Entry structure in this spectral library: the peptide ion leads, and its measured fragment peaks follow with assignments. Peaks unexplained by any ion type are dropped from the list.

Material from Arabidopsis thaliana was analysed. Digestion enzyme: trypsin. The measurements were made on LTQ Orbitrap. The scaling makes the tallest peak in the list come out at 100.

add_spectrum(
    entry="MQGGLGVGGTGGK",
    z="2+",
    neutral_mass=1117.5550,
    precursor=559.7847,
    mz_array=[129.102, 243.079, 260.106, 261.158, 285.154, 419.223, 476.247, 485.261, 632.338, 745.413, 802.443, 859.463, 970.501],
    intensity_array=[7, 9, 14, 9, 12, 9, 36, 22, 37, 9, 10, 100, 14],
    assignment=["y1-H2O", "b2-NH3", "b2", "y3", "int. GGLG", "y5", "y6", "y12-H2O^2", "y8", "y9", "y10", "y11", "y12-NH3"]
)
Confidence: 99%